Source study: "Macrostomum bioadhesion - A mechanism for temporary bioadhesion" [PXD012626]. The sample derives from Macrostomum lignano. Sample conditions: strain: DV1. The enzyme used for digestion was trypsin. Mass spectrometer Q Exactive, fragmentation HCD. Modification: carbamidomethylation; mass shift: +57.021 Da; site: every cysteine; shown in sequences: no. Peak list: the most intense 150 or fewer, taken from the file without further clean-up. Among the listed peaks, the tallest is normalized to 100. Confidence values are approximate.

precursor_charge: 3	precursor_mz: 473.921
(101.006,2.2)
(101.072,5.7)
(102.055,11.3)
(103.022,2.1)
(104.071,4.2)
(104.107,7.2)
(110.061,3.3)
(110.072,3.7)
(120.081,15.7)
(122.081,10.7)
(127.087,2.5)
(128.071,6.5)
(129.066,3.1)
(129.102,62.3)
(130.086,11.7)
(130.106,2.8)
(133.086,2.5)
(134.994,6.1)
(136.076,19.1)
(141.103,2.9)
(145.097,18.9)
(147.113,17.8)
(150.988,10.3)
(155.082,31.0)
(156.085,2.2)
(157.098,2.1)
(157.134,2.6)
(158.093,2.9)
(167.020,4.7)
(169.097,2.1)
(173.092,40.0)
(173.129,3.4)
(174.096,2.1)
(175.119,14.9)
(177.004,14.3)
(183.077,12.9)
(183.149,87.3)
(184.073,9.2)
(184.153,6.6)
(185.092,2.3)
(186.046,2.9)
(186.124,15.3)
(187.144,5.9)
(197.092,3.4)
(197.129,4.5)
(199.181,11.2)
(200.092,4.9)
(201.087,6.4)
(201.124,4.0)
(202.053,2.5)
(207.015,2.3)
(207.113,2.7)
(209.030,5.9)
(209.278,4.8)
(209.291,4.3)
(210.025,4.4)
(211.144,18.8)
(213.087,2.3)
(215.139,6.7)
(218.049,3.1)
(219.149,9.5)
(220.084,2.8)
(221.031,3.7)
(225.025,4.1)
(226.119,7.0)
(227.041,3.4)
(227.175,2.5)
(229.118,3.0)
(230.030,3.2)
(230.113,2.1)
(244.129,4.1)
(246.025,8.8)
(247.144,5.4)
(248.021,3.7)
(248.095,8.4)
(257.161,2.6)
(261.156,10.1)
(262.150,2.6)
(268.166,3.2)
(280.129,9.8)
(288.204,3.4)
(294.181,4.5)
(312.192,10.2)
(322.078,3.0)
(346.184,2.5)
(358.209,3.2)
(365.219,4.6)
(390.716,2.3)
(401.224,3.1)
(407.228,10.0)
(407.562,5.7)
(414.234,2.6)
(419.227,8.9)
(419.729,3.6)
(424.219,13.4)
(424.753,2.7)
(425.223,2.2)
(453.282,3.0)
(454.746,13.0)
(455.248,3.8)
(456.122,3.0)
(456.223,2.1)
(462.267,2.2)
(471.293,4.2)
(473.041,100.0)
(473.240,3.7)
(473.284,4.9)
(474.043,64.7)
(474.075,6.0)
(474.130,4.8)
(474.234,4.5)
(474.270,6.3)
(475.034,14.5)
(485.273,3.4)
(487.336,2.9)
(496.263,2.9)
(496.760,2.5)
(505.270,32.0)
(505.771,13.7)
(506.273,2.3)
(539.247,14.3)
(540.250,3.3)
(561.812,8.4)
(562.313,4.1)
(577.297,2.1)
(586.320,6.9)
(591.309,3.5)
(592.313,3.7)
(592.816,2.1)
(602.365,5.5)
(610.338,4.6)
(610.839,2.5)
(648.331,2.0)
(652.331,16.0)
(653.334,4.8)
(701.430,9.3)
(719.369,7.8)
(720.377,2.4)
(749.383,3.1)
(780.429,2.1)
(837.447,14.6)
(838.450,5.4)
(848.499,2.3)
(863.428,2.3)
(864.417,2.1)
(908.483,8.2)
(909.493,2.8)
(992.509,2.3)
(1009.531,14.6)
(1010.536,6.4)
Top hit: EAPITAGKLDYNK, probability 0.99
Bonds covered: 11 of 12
Peak annotations: 102.055: a1, 129.102: y1-H2O, 130.086: y1-NH3, 130.106: y1-H2O isotope, 136.076: imm(Y), 147.113: y1, 173.092: a2, 174.096: a2 isotope, 183.077: b2-H2O, 201.087: b2, 230.113: int(TAG), 244.129: y2-NH3, 257.161: int(AGK), 261.156: y2, 280.129: b3-H2O, 294.181: int(PIT-H2O), 312.192: int(PIT), 358.209: int(TAGK), 390.716: y6++, 407.228: y11+++, 407.562: y11+++ isotope, 414.234: int(GKLD), 419.227: y7++, 419.729: y7++ isotope, 424.219: y3, 425.223: y3 isotope, 454.746: y8++, 455.248: y8++ isotope, 496.263: y9-H2O++, 496.760: y9-H2O++ isotope, 505.270: y9++, 505.771: y9++ isotope, 506.273: y9++ 2nd isotope, 539.247: y4, 540.250: y4 isotope, 561.812: y10++, 562.313: y10++ isotope, 610.338: y11++, 610.839: y11++ isotope, 652.331: y5, 653.334: y5 isotope, 780.429: y6, 837.447: y7, 838.450: y7 isotope, 908.483: y8, 909.493: y8 isotope, 992.509: y9-NH3, 1009.531: y9, 1010.536: y9 isotope